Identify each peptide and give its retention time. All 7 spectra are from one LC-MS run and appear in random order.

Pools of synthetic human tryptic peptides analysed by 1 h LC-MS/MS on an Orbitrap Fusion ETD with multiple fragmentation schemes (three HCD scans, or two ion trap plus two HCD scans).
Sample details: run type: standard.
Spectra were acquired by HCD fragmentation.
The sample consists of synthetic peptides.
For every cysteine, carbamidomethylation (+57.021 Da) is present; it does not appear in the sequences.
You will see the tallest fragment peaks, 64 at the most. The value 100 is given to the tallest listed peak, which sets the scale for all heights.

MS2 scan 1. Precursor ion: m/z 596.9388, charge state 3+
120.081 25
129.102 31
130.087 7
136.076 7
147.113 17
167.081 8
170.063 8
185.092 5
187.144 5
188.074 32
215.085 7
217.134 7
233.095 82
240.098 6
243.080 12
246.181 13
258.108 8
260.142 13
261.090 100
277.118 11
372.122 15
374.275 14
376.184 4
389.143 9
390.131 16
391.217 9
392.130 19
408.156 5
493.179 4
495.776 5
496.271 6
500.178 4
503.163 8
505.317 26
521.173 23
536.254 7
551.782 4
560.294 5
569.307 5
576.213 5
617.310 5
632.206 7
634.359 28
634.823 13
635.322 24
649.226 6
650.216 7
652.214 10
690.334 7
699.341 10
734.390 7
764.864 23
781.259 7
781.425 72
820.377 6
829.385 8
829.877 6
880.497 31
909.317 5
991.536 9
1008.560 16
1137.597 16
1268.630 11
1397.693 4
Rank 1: MEMEMEQVFEMKVK
Reliability: high
Peak identities: 120.081 = imm. F, 129.102 = y1-H2O, 130.087 = y1-NH3, 147.113 = y1, 233.095 = a2, 240.098 = internal-EQ-H2O, 243.080 = b2-H2O, 246.181 = y2, 258.108 = internal-EQ, 260.142 = internal-MK, 261.090 = b2, 277.118 = internal-FE, 372.122 = internal-EME-H2O, 374.275 = y3, 376.184 = internal-VFE, 390.131 = internal-EME, 391.217 = y6++, 392.130 = b3, 408.156 = internal-FEM, 493.179 = a4, 495.776 = y8-H2O++, 496.271 = y8-NH3++, 503.163 = b4-H2O, 505.317 = y4, 521.173 = b4, 536.254 = internal-FEMK, 560.294 = y9-H2O++, 569.307 = y9++, 634.359 = y5, 634.823 = y10++, 652.214 = b5, 690.334 = y11-H2O++, 699.341 = y11++, 764.864 = y12++, 781.259 = b6, 781.425 = y6, 820.377 = y13-H2O++, 829.385 = y13++, 880.497 = y7, 909.317 = b7, 991.536 = y8-NH3, 1008.560 = y8, 1137.597 = y9, 1268.630 = y10, 1397.693 = y11
RT: 44.9 min

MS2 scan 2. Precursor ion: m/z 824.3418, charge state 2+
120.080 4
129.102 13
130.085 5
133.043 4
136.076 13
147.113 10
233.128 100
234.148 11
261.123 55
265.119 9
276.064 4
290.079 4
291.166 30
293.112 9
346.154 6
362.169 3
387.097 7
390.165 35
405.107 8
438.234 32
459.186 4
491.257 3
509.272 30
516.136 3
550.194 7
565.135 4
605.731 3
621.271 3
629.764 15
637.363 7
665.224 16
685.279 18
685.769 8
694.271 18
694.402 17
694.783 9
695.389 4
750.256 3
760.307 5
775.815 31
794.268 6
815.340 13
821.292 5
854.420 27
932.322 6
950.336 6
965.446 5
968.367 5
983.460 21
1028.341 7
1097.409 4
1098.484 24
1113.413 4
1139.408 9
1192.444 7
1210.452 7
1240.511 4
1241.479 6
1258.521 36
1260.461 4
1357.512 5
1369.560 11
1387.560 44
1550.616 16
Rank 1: PYECDECGKAFGSK
Reliability: high
Peak identities: 120.080 = imm. F, 129.102 = y1-H2O, 130.085 = y1-NH3, 133.043 = imm. C(cam), 136.076 = imm. Y, 147.113 = y1, 233.128 = a2, 234.148 = y2, 261.123 = b2, 265.119 = internal-YE-CO, 276.064 = internal-CD, 290.079 = internal-EC, 291.166 = y3, 293.112 = internal-YE, 346.154 = internal-CGK, 362.169 = a3, 387.097 = internal-ECD-H2O, 390.165 = b3, 405.107 = internal-ECD, 438.234 = y4, 491.257 = y5-H2O, 509.272 = y5, 550.194 = b4, 565.135 = internal-CDEC, 605.731 = b10++, 629.764 = y11++, 637.363 = y6, 665.224 = b5, 685.279 = y12-H2O++, 685.769 = y12-NH3++, 694.271 = y12++, 775.815 = y13++, 794.268 = b6, 815.340 = p-H2O++, 854.420 = y8, 965.446 = y9-H2O, 983.460 = y9, 1098.484 = y10, 1139.408 = b9, 1192.444 = b10-H2O, 1210.452 = b10, 1240.511 = y11-H2O, 1241.479 = y11-NH3, 1258.521 = y11, 1357.512 = b11, 1369.560 = y12-H2O, 1387.560 = y12, 1550.616 = y13
RT: 20.0 min

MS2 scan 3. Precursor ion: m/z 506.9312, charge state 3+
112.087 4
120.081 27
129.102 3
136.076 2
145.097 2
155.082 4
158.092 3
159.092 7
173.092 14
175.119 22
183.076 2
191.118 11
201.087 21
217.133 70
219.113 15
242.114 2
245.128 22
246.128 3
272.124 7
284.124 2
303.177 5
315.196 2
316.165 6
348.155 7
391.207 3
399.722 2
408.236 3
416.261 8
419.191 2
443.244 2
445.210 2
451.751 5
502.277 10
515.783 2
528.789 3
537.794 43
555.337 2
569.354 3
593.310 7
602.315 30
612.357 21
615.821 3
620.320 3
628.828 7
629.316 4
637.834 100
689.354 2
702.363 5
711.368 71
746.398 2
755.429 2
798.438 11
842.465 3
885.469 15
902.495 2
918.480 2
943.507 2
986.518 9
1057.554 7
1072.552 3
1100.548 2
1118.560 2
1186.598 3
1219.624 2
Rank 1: PFAEATSWGRLGAR
Reliability: high
Peak identities: 112.087 = imm. R-NH3, 120.081 = imm. F, 145.097 = internal-AT-CO, 155.082 = internal-AT-H2O, 158.092 = y1-NH3, 159.092 = imm. W, 173.092 = internal-AT, 175.119 = y1, 183.076 = internal-AE-H2O, 191.118 = internal-FA-CO, 201.087 = internal-AE, 217.133 = a2, 219.113 = internal-FA, 245.128 = b2, 272.124 = internal-AEA, 303.177 = y3, 315.196 = y6++, 316.165 = b3, 348.155 = internal-FAE, 399.722 = y7-NH3++, 408.236 = y7++, 416.261 = y4, 419.191 = internal-FAEA, 445.210 = b4, 451.751 = y8++, 502.277 = y9++, 528.789 = y10-H2O++, 537.794 = y10++, 555.337 = y5-NH3, 593.310 = y11-H2O++, 602.315 = y11++, 612.357 = y6-NH3, 628.828 = y12-H2O++, 629.316 = y12-NH3++, 637.834 = y12++, 702.363 = y13-H2O++, 711.368 = y13++, 798.438 = y7-NH3, 885.469 = y8-NH3, 902.495 = y8, 986.518 = y9-NH3, 1057.554 = y10-NH3, 1186.598 = y11-NH3
RT: 34.9 min

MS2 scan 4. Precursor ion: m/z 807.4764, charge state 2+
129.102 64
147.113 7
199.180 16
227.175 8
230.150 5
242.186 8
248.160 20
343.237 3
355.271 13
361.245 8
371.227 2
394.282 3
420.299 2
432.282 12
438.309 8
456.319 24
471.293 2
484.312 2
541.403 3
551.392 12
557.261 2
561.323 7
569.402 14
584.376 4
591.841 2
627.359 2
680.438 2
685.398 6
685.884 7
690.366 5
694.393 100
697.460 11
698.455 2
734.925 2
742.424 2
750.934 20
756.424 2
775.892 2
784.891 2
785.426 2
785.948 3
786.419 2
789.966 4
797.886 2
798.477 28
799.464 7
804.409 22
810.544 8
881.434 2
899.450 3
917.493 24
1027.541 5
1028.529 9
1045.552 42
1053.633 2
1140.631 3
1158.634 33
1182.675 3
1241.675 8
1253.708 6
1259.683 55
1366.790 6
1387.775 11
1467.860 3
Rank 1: LLKTIQLNEEALTK
Reliability: high
Peak identities: 129.102 = y1-H2O, 147.113 = y1, 199.180 = a2, 227.175 = b2, 230.150 = y2-H2O, 242.186 = internal-LK, 248.160 = y2, 343.237 = y3-H2O, 355.271 = b3, 361.245 = y3, 432.282 = y4, 438.309 = b4-H2O, 456.319 = b4, 471.293 = internal-KTIQ, 541.403 = a5, 551.392 = b5-H2O, 561.323 = y5, 569.402 = b5, 591.841 = b10++, 627.359 = b11++, 680.438 = b6-NH3, 685.884 = y12-NH3++, 690.366 = y6, 694.393 = y12++, 697.460 = b6, 742.424 = y13-NH3++, 750.934 = y13++, 798.477 = p-H2O++, 804.409 = y7, 810.544 = b7, 917.493 = y8, 1027.541 = y9-H2O, 1028.529 = y9-NH3, 1045.552 = y9, 1053.633 = b9, 1140.631 = y10-H2O, 1158.634 = y10, 1182.675 = b10, 1241.675 = y11-H2O, 1253.708 = b11, 1259.683 = y11, 1366.790 = b12, 1387.775 = y12
RT: 36.5 min

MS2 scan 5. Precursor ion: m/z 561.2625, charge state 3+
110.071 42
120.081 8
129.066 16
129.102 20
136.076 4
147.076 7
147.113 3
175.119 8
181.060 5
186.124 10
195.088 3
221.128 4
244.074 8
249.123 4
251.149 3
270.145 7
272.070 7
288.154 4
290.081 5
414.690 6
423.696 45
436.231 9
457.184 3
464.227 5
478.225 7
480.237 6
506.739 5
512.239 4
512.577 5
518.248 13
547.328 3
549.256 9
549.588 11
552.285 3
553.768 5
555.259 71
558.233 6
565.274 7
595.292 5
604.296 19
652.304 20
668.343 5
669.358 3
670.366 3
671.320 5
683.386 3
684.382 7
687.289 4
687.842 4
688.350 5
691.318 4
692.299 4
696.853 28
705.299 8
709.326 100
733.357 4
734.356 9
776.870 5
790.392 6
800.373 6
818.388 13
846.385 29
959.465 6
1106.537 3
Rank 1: ECGKTFLHGSEFNR
Reliability: high
Peak identities: 110.071 = imm. H, 120.081 = imm. F, 175.119 = y1, 186.124 = internal-GK, 195.088 = internal-HG, 221.128 = internal-TF-CO, 249.123 = internal-TF, 251.149 = internal-LH, 272.070 = b2-H2O, 290.081 = b2, 414.690 = y7-H2O++, 423.696 = y7++, 436.231 = y3, 457.184 = b4-H2O, 478.225 = b8-H2O++, 480.237 = y8++, 506.739 = b9-H2O++, 518.248 = y13+++, 553.768 = y9++, 555.259 = p-H2O+++, 558.233 = b5-H2O, 565.274 = y4, 595.292 = y10-H2O++, 604.296 = y10++, 652.304 = y5, 668.343 = y11++, 687.842 = y12-H2O++, 688.350 = y12-H2O++ 13C, 691.318 = y6-H2O, 692.299 = y6-NH3, 696.853 = y12++, 705.299 = b6-H2O, 709.326 = y6, 776.870 = y13++, 818.388 = b7-H2O, 846.385 = y7, 959.465 = y8, 1106.537 = y9
RT: 24.4 min

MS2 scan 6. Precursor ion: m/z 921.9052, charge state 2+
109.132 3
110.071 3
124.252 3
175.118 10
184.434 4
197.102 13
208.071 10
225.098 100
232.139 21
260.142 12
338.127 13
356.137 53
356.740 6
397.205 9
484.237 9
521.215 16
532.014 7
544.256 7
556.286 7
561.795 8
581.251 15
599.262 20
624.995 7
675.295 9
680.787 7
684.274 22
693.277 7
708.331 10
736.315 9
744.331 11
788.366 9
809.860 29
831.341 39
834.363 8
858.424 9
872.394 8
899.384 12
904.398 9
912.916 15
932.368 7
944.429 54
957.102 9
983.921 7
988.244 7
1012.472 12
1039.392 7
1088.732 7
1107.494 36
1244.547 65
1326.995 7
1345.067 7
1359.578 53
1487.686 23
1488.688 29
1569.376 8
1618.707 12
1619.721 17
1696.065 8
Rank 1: SHMKDHYIFYCEGR
Reliability: high
Peak identities: 110.071 = imm. H, 175.118 = y1, 197.102 = a2, 225.098 = b2, 232.139 = y2, 260.142 = internal-MK, 338.127 = b3-H2O, 356.137 = b3, 484.237 = b4, 521.215 = y4, 581.251 = b5-H2O, 599.262 = b5, 684.274 = y5, 736.315 = b6, 744.331 = y11++, 809.860 = y12++, 831.341 = y6, 899.384 = b7, 912.916 = p-H2O++, 944.429 = y7, 1012.472 = b8, 1107.494 = y8, 1244.547 = y9, 1359.578 = y10, 1487.686 = y11, 1488.688 = y11 13C, 1618.707 = y12, 1619.721 = y12 13C
RT: 24.5 min

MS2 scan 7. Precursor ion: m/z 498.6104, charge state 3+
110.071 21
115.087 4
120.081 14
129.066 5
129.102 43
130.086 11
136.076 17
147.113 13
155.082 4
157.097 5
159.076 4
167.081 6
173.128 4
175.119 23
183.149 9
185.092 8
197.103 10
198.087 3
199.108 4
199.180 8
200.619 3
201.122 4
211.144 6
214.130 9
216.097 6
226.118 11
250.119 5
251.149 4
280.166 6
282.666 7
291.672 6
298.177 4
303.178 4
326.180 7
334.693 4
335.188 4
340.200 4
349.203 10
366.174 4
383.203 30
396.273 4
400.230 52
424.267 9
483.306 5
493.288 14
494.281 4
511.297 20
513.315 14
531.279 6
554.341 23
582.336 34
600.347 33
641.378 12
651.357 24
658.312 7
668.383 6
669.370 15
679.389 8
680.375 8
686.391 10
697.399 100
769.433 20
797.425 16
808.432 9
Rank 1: GRPLSASQPSLPQR
Reliability: high
Peak identities: 157.097 = internal-PS-CO, 159.076 = internal-SA, 167.081 = internal-PS-H2O, 173.128 = internal-LS-CO, 175.119 = y1, 183.149 = internal-PL-CO, 185.092 = internal-PS, 197.103 = b2-NH3, 198.087 = internal-SQ-H2O, 200.619 = y3++, 201.122 = internal-LS, 211.144 = internal-PL, 214.130 = b2, 216.097 = internal-SQ, 226.118 = internal-QP, 280.166 = internal-PLS-H2O, 282.666 = b6-H2O++, 291.672 = b6++, 298.177 = internal-PLS, 303.178 = y2, 326.180 = b7-H2O++, 335.188 = b7++, 340.200 = y6-H2O++, 349.203 = y6++, 383.203 = y3-NH3, 396.273 = a4, 400.230 = y3, 424.267 = b4, 483.306 = a5, 493.288 = b5-H2O, 511.297 = b5, 513.315 = y4, 554.341 = a6, 582.336 = b6, 600.347 = y5, 651.357 = b7-H2O, 669.370 = b7, 679.389 = y6-H2O, 680.375 = y6-NH3, 697.399 = y6, 769.433 = a8, 797.425 = b8, 808.432 = y7-NH3
RT: 23.3 min